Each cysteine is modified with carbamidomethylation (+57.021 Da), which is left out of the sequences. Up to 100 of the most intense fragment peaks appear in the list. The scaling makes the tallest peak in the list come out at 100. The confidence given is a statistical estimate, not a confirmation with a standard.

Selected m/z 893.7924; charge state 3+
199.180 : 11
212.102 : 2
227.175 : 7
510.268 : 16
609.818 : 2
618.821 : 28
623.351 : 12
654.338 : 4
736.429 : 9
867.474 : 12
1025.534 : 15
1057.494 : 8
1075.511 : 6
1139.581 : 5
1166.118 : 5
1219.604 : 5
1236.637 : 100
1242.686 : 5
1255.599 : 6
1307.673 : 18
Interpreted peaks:
m/z 1236.637: y11
m/z 618.821: y11(2+)
m/z 1307.673: y12
m/z 510.268: y4
m/z 1025.534: y9
m/z 867.474: y7
m/z 623.351: y5
m/z 199.180: a2
m/z 736.429: y6
m/z 1057.494: b10-18
m/z 227.175: b2
m/z 1075.511: b10
m/z 1255.599: b12-18
m/z 1139.581: y10
m/z 1219.604: y11-17
m/z 654.338: y12(2+)
m/z 212.102: int PN
m/z 609.818: y11-18(2+)
Proposed sequence: ILSETSLDESPTVAPNGTMLIYATR
Probability correct: 0.90
Elemental formula: C116H191N29O41S
Monoisotopic mass: 2678.3473 Da
Matched intensity: 96%
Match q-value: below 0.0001
Organism: Pseudomonas putida
Neutral mass: 2678.355 Da

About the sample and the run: The sample was sourced from Pseudomonas putida KT2440. Experimental condition: strain: PaW85 (KT2440 isogenic); material: whole cells; genotype: rluA deletion; medium: M9 glucose + casamino acids; time: mid-log phase. Protease used: trypsin. The mass spectrometer was LTQ Orbitrap XL.